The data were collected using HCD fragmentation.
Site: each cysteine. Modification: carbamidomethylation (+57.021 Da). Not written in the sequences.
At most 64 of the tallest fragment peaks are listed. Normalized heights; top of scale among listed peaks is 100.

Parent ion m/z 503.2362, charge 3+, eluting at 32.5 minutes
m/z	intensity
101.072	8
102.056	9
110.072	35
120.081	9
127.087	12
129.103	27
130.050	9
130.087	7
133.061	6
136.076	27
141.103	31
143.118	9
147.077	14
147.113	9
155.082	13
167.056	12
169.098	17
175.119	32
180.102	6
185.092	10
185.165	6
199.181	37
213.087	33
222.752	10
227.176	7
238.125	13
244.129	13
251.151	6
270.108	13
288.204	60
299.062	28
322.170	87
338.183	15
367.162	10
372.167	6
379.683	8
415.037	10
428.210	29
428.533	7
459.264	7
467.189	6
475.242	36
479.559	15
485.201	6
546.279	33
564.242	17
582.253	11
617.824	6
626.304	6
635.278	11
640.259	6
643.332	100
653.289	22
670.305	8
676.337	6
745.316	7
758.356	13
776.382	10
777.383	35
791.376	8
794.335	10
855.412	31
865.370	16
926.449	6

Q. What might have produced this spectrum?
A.
1. APGPDGSAPDPAHYR | firm

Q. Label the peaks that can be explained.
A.
643.332 → y5
322.170 → y5 2+
475.242 → y3
110.072 → imm H
546.279 → y4
213.087 → int(PD)
175.119 → y1
855.412 → y7
141.103 → a2
428.210 → y7 2+
136.076 → imm Y
653.289 → b8
169.098 → b2
564.242 → b7-H2O
865.370 → b10
338.183 → y2
479.559 → y14 3+
155.082 → int(PG)
270.108 → int(GPD)
758.356 → y6
238.125 → y3 2+
127.087 → int(PG-CO)
635.278 → b8-H2O
582.253 → b7
185.092 → int(PD-CO)
367.162 → int(PGPD)
379.683 → y6 2+
670.305 → y13 2+
926.449 → y8
626.304 → y5-NH3
372.167 → int(AHY)